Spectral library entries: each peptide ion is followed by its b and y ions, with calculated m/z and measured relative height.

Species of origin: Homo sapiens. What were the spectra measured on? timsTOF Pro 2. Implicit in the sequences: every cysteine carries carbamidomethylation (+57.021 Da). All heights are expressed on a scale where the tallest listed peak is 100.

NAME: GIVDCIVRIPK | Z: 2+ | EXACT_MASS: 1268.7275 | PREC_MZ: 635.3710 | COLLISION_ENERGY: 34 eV
#M/Z rel_int ion
385.21 48 b4
513.35 100 y4
612.42 97 y5
725.50 35 y6
885.53 89 y7
913.49 35 b8
1000.56 97 y8
1026.58 71 b9
1099.63 52 y9

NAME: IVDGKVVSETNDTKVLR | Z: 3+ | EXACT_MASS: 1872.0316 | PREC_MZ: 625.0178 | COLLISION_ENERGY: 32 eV
#M/Z rel_int ion
288.20 9 y2
308.71 70 y5²⁺
328.19 9 b3
385.21 10 b4
387.27 28 y3
423.25 25 y7²⁺
473.77 100 y8²⁺
513.30 18 b5
515.37 10 y4
538.29 19 y9²⁺
571.81 9 b11²⁺
581.81 44 y10²⁺
616.41 32 y5
629.32 19 b12²⁺
631.34 9 y11²⁺
680.88 49 y12²⁺
711.44 10 b7
731.44 39 y6
744.92 12 y13²⁺
773.43 48 y14²⁺
830.95 73 y15²⁺
845.48 33 y7
880.48 43 y16²⁺
946.53 42 y8
1075.57 9 y9
1162.61 38 y10
1257.63 10 b12
1261.67 38 y11
1360.74 19 y12

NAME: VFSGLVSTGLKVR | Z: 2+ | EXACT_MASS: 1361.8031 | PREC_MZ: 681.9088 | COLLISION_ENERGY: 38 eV
#M/Z rel_int ion
247.14 53 b2
334.18 52 b3
391.20 79 b4
402.28 36 y3
504.28 47 b5
572.39 13 y5
673.44 60 y6
760.47 100 y7
848.45 51 b9
859.54 68 y8
972.62 16 y9
1029.64 69 y10
1116.67 13 y11
1263.74 13 y12

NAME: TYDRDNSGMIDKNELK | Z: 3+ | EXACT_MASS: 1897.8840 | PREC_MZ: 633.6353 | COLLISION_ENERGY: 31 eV
#M/Z rel_int ion
373.71 100 y6²⁺
430.25 44 y7²⁺
503.28 13 y4
536.25 37 b4
577.25 68 b10²⁺
631.38 14 y5
765.32 81 b6
817.89 68 y14²⁺
820.35 66 b14²⁺
859.49 56 y7
909.37 49 b8
1153.49 32 b10

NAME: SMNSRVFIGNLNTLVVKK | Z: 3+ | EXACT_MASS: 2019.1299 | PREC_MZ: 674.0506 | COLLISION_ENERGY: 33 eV
#M/Z rel_int ion
275.21 60 y2
288.63 57 b5²⁺
344.24 100 y6²⁺
374.28 15 y3
411.70 43 b7²⁺
457.81 26 y8²⁺
468.24 41 b8²⁺
473.34 50 y4
496.75 49 b9²⁺
514.83 34 y9²⁺
543.34 12 y10²⁺
553.77 94 b10²⁺
576.26 12 b5
586.43 78 y5
599.88 59 y11²⁺
610.32 44 b11²⁺
675.32 37 b6
687.48 40 y6
801.52 35 y7
822.39 44 b7
901.54 62 y16²⁺
914.60 34 y8
935.48 30 b8
992.50 72 b9
1028.65 13 y9
1085.67 34 y10
1106.54 47 b10
1219.63 41 b11

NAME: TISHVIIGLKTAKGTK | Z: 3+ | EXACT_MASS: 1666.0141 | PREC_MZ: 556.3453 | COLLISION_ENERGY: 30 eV
#M/Z rel_int ion
305.18 11 y3
326.19 11 b6²⁺
433.28 35 y4
439.23 25 b4
452.28 78 y9²⁺
504.31 11 y5
538.30 37 b5
565.37 23 y11²⁺
605.36 42 y6
614.90 25 y12²⁺
651.38 61 b6
683.43 56 y13²⁺
726.95 100 y14²⁺
733.46 29 y7
903.56 24 y9
1016.65 21 y10
1129.73 29 y11

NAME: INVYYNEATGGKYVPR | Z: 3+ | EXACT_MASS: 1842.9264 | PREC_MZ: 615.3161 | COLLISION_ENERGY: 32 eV
#M/Z rel_int ion
228.13 78 b2
272.17 45 y2
327.20 28 b3
360.21 24 y6²⁺
371.24 11 y3
388.72 27 y7²⁺
439.25 11 y8²⁺
474.77 100 y9²⁺
534.30 46 y4
539.29 39 y10²⁺
596.31 63 y11²⁺
662.40 16 y5
677.84 54 y12²⁺
719.42 46 y6
759.37 39 y13²⁺
776.44 12 y7
808.91 37 y14²⁺
865.93 27 y15²⁺
877.49 38 y8
948.53 39 y9
1077.57 29 y10
1191.61 68 y11
1354.68 12 y12
1517.74 23 y13

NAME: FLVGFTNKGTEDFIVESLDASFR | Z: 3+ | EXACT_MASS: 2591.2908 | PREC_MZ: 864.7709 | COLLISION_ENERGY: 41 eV
#M/Z rel_int ion
261.16 43 b2
298.15 29 y5²⁺
360.23 21 b3
409.22 18 y3
480.26 100 y4
564.32 8 b5
595.28 68 y5
655.32 76 b12²⁺
665.37 9 b6
708.37 9 y6
728.86 46 b13²⁺
795.40 30 y7
834.94 10 b15²⁺
907.45 65 y16²⁺
924.44 49 y8
964.53 45 b9
1023.51 71 y9
1065.57 35 b10
1088.53 20 y19²⁺
1117.04 39 y20²⁺
1136.59 10 y10
1166.58 10 y21²⁺
1194.62 9 b11
1223.12 40 y22²⁺
1283.66 19 y11
1309.64 20 b12
1398.69 24 y12
1456.71 17 b13
1569.79 8 b14
1668.86 16 b15
1685.80 8 y15

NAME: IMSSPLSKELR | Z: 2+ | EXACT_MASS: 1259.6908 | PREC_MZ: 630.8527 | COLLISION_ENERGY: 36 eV
#M/Z rel_int ion
245.13 12 b2
288.20 37 y2
332.16 95 b3
417.25 58 y3
419.20 11 b4
516.25 69 b5
545.34 57 y4
632.37 100 y5
716.36 35 b7
745.46 49 y6
842.51 89 y7
844.46 44 b8
929.54 60 y8
1016.57 55 y9
1147.61 48 y10

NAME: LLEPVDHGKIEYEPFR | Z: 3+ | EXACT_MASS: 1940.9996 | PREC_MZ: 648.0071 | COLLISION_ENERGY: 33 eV
#M/Z rel_int ion
227.18 100 b2
419.24 87 y3
638.33 80 y10²⁺
695.84 37 y11²⁺
711.35 59 y5
745.38 54 y12²⁺
793.90 56 y13²⁺
858.42 36 y14²⁺
953.47 84 y7
989.54 77 b9
1081.57 36 y8
1138.59 31 y9
1275.65 33 y10
1390.68 14 y11
1394.73 56 b12

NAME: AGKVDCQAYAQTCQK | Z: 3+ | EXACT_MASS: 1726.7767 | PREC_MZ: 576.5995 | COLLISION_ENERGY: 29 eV
#M/Z rel_int ion
380.18 39 b7²⁺
435.20 49 y3
471.26 46 b5
536.25 88 y4
629.27 100 y10²⁺
631.29 57 b6
647.30 51 b12²⁺
735.35 59 y6
759.35 51 b7
898.41 30 y7
993.45 12 b9

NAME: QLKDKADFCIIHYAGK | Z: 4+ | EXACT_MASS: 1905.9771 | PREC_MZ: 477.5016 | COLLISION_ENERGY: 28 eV
#M/Z rel_int ion
275.17 32 y3
288.15 95 y5²⁺
438.23 100 y4
481.25 89 y8²⁺
485.27 12 b4
575.29 47 y5
684.40 13 b6
688.38 13 y6
1223.59 31 y10

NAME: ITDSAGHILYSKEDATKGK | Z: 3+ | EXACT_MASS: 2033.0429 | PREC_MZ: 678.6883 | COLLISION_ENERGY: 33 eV
#M/Z rel_int ion
332.23 27 y3
417.20 23 b4
504.31 27 y5
682.32 30 b7
748.38 29 y7
852.95 34 y16²⁺
876.48 41 y8
910.46 49 y17²⁺
960.99 100 y18²⁺
963.51 12 y9
1352.74 15 y12
1546.82 11 y14